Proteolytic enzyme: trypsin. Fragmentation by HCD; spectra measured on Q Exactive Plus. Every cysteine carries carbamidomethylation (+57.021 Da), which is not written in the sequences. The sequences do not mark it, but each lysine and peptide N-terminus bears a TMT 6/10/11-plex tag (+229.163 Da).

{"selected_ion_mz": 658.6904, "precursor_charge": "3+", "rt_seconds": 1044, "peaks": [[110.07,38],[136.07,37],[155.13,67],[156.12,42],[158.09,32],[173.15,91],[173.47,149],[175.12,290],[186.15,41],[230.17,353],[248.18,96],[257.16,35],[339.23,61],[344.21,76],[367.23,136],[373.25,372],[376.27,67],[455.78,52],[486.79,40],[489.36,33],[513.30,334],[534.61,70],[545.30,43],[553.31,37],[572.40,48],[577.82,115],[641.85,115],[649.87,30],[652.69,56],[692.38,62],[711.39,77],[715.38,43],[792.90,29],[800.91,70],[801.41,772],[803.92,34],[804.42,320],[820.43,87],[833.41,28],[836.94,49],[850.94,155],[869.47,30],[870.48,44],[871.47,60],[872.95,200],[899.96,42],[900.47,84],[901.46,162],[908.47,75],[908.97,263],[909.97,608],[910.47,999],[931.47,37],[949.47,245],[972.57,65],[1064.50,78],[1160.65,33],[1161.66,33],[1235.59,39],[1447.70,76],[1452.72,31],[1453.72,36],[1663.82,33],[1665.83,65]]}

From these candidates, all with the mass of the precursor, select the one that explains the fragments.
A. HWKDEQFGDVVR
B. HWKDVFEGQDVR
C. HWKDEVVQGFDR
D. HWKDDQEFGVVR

A
Count the b and y ions that match: 19 for A, 11 for B, 12 for C and 13 for D.

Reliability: very strong, 99%
What each peak is: 175.12 y1, 373.25 y3, 545.30 y5, 692.38 y6, 820.43 y7, 949.47 y8, 1064.50 y9, 711.39 y10^2, 804.42 y11^2, 367.23 b1, 553.31 b2, 455.78 b3^2, 513.30 b4^2, 577.82 b5^2, 641.85 b6^2, 715.38 b7^2, 801.41 b9^2, 850.94 b10^2, 900.47 b11^2, 158.09 y1-17, 257.16 y2-17, 931.47 y8-18, 792.90 b9-17^2, 339.23 a1, 652.69 prec-18^3, 110.07 immonium H, 230.17 intact tag